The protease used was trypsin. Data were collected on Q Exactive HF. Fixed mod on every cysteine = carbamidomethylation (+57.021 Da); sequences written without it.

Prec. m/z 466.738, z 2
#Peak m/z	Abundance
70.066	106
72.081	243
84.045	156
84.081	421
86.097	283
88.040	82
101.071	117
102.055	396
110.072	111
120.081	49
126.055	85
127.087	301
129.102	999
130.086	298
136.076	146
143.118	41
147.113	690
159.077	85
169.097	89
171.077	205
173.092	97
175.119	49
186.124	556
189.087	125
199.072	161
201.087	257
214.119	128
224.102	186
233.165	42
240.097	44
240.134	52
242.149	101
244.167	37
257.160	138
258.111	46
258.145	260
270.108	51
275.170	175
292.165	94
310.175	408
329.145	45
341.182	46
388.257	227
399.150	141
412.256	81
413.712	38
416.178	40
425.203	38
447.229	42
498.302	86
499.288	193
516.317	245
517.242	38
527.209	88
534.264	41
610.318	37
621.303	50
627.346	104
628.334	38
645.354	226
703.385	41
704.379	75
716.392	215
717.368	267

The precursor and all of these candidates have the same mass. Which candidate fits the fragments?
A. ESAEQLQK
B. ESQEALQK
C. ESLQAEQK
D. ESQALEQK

It is A, ESAEQLQK.

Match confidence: 99%
Peak annotations: [(84.045, "E-H2O immonium"), (84.081, "K-NH3 immonium"), (86.097, "L/I immonium"), (101.071, "Q immonium"), (102.055, "a1"), (129.102, "y1-H2O"), (130.086, "y1-NH3"), (147.113, "y1"), (189.087, "a2"), (199.072, "b2-H2O"), (257.160, "y2-H2O"), (258.145, "y2-NH3"), (270.108, "b3-H2O"), (275.170, "y2"), (329.145, "int(AEQ)"), (388.257, "y3"), (399.150, "b4-H2O"), (416.178, "int(SAEQ)"), (498.302, "y4-H2O"), (499.288, "y4-NH3"), (516.317, "y4"), (527.209, "b5-H2O"), (627.346, "y5-H2O"), (628.334, "y5-NH3"), (645.354, "y5"), (716.392, "y6")]